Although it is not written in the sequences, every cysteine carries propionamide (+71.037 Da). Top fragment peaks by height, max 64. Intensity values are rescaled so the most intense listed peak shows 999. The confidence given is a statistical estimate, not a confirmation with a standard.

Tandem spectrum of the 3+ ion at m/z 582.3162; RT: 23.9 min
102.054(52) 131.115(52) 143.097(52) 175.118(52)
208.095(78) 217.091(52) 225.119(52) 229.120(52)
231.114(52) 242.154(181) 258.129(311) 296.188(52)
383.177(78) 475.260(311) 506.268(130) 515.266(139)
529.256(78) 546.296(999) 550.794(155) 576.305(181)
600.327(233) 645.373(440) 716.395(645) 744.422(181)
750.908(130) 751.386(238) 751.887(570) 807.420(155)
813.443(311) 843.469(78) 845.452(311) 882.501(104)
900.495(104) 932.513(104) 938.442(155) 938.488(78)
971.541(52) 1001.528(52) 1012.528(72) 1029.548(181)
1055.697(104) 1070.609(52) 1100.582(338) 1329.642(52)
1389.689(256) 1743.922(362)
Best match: AWLKTNVSEAVANSVR
Reliability: 90%
Alternative assignments: none
Mods: none
Explained intensity: 57%
Observed mass: 1743.927 Da
Stretches of unproven order: A1-W2, L3-S8, N13-V15
Interpreted peaks: 102.054 (imm. E), 175.118 (y1), 258.129 (b2), 475.260 (y4), 506.268 (b9-H2O++), 515.266 (b9++), 546.296 (y5), 550.794 (b10++), 576.305 (prec-H2O+++), 600.327 (b11++), 645.373 (y6), 716.395 (y7), 744.422 (y14++), 845.452 (y8), 900.495 (b8), 1012.528 (b9-NH3), 1029.548 (b9), 1100.582 (b10)

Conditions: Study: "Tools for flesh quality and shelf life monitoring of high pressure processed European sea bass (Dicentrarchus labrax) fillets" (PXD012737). The sample was prepared from Dicentrarchus labrax. Experimental condition: run type: pooled QC. Peptides were generated by digestion with trypsin. Tandem mass spectra were obtained on TripleTOF 5600.